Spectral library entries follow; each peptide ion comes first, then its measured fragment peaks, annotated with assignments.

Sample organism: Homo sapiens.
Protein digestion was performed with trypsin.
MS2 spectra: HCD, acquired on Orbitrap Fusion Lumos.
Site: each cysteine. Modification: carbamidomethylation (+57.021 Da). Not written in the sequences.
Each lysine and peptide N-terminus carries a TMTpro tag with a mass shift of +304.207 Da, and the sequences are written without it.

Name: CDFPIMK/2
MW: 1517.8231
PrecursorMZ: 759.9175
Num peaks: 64
120.080 77 imm F
136.075 100
173.149 24
175.119 50
178.324 40
179.169 29
183.149 34 PI-CO internal
211.144 47 PI internal
230.170 225
232.176 59
233.180 105
245.128 27 FP internal
286.165 53
305.214 207 tag ion
388.287 101
421.223 25
433.273 51
436.254 25
437.250 72 a1
451.319 406 y1
465.245 160 b1
482.271 28
488.289 34
508.287 40
522.356 26
529.304 38
534.320 71
562.315 36
565.362 32
579.268 26
580.271 999 b2
582.360 440 y2
631.360 60
635.334 46
635.368 33
637.378 34
647.403 40
675.400 29
695.443 51 y3
699.344 292 a3
699.855 67
727.339 564 b3
762.430 48
778.428 27
792.495 745 y4
824.392 200 b4
876.475 29
909.480 141 a5
937.475 309 b5
939.563 274 y5
1040.518 26 a6
1054.590 78 y6
1068.514 139 b6
1086.524 31
1214.619 64
1286.651 33
1289.662 44
1339.672 25
1340.667 29
1343.679 26
1356.699 91
1357.691 266
1361.698 149
1363.706 151
Posterior probability: 0.99

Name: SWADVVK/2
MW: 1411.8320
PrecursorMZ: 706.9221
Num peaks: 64
120.080 60
136.075 264
167.081 50
175.119 197
230.170 280
232.176 59
233.180 112
249.159 98
255.145 64
277.154 50
305.214 287 tag ion
312.166 50
323.225 60
329.193 81
362.236 181
364.251 69 a1
388.287 106
392.246 364 b1
405.278 515
416.224 158
418.298 62
431.257 47
433.291 61
451.319 713 y1
465.245 64
488.278 78
529.308 135
550.331 96 a2
550.388 314 y2
560.314 51 b2-H2O
570.250 49
578.325 204 b2
604.359 55
621.366 58 a3
628.340 179
642.391 220
643.395 279
649.362 150 b3
649.456 332 y3
653.288 101
682.404 68
741.459 47
742.464 89
764.388 999 b4
764.482 178 y4
767.399 53
791.402 63
835.461 64 a5
835.520 150 y5
863.457 475 b5
882.519 83
899.528 150
900.531 407
962.524 405 b6
1021.597 119 y6
1108.630 162
1183.672 95
1250.713 91
1251.703 325
1252.700 339
1254.710 123
1255.710 241
1256.716 262
1257.718 344
Posterior probability: 0.99

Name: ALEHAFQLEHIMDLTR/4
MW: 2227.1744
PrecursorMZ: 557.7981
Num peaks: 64
120.080 236 imm F
136.075 58
175.119 162 y1
191.117 56
209.103 65 HA internal
221.103 54
223.155 72
259.139 66 y2-NH3
267.108 86 EH internal
273.144 178
276.134 122 FQ internal
278.182 69
305.214 81 tag ion
330.165 583 DLT internal
347.170 77 AFQ internal
351.716 68
376.251 212 b1
378.222 615 b4++
389.250 399 y3
413.740 381 b5++
418.298 75
425.250 60
443.233 115 y7++
451.319 204
473.277 58
484.935 69
487.274 222 b6++
489.335 304 b2
490.770 61
494.266 162 b10+++
495.787 153
504.277 245 y4
508.341 366
519.346 103
537.306 98
551.303 652 b7++
555.356 60
566.348 129
590.383 91 a3
607.845 245 b8++
618.377 850 b3
619.319 57 y10-H2O++
619.815 69 y10-NH3++
632.429 151
635.316 999 y5
637.383 119
649.347 65
667.405 60
671.404 261
672.366 469 b9++
672.408 335
701.860 80 y11++
726.356 78
726.898 56
737.378 122 y12++
740.896 73 b10++
748.400 614 y6
755.436 84 b4
761.472 105
826.472 71 b5
885.459 323 y7
889.530 125
1014.499 217 y8
1127.583 162 y9
Posterior probability: 0.99

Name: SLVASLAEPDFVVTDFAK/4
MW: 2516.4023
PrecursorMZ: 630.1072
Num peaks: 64
120.080 415 imm F
173.128 47 SL-CO internal
201.087 92 AE internal
201.123 51 SL internal
213.087 322 PD internal
217.081 64 TD internal
219.149 38 FV-CO internal
230.170 49
235.107 113 DF-CO internal
240.134 39
247.144 39 FV internal
263.102 52 DF internal
298.139 40 AEP internal
302.703 94
305.214 52 tag ion
324.118 79
332.160 119
338.221 117
360.155 549 PDF internal
372.732 350
381.737 124
388.288 41
392.246 91 b1
429.274 284
431.228 199
438.279 77
443.192 112
450.317 37
451.320 979 y1
459.223 337 PDFV internal
471.187 69
473.798 138
477.335 37 a2
505.330 540 b2
517.366 46
521.354 41
522.357 999 y2
530.296 55
538.319 42
542.260 69
558.291 120 PDFVV internal
560.234 47
570.255 71
576.404 44 a3
604.398 665 b3
641.328 40
659.302 58
669.425 424 y3
675.435 479 b4
734.472 37 a5
744.456 918 b5-H2O
762.467 730 b5
774.365 91
784.451 286 y4
857.540 130 b6-H2O
867.488 53 y5-H2O
875.551 165 b6
885.499 473 y5
946.587 203 b7
966.556 41 y6-H2O
984.566 274 y6
1057.619 45 b8-H2O
1075.629 521 b8
1083.634 65 y7
Posterior probability: 0.99